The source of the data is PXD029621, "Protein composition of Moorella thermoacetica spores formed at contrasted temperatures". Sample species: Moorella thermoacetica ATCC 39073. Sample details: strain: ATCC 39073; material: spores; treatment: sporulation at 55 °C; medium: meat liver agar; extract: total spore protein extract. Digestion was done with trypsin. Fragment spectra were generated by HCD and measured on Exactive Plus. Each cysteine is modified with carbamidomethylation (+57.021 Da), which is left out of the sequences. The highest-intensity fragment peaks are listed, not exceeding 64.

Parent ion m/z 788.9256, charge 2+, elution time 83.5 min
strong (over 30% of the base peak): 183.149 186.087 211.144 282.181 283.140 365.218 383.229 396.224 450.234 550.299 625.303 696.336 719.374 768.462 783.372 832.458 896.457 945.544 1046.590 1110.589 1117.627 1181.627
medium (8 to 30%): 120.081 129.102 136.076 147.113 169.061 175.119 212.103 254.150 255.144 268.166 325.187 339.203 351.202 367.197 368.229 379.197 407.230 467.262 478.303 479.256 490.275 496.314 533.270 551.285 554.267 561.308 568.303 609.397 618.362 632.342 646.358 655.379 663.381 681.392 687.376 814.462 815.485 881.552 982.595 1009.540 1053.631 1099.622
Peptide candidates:
1. ANPLATILSAAM[+15.9949]M[+15.9949]LK (99%)
Mods: oxidation on M12 and oxidation on M13; Molecular formula: C68H121N17O21S2; Explained intensity: 79%; Cleavages seen: 12 of 14; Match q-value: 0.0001; Precursor neutral mass: 1575.837 Da
Fragment ions: {"y1-H2O+": 129.10, "y1+": 147.11, "b2-NH3+": 169.06, "internal-PL-CO": 183.15, "b2+": 186.09, "internal-PL": 211.14, "internal-NP": 212.10, "a3+": 255.14, "internal-PLA": 282.18, "b3+": 283.14, "internal-NPL": 325.19, "a4+": 368.23, "b4-NH3+": 379.20, "internal-PLAT": 383.23, "b4+": 396.22, "y3+": 407.23, "b5-NH3+": 450.23, "b5+": 467.26, "internal-PLATI": 496.31, "b6-H2O+": 550.30, "b6-NH3+": 551.29, "y4+": 554.27, "y5-CH4SO+": 561.31, "b6+": 568.30, "internal-PLATIL": 609.40, "y5+": 625.30, "y6-CH4SO+": 632.34, "b7-H2O+": 663.38, "b7+": 681.39, "y13-H2O++": 687.38, "y6+": 696.34, "y7-CH4SO+": 719.37, "y7+": 783.37, "y8-CH4SO+": 832.46, "y8+": 896.46, "y9-CH4SO+": 945.54, "y9+": 1009.54, "y10-CH4SO+": 1046.59, "y10+": 1110.59, "y11-CH4SO+": 1117.63, "y11+": 1181.63}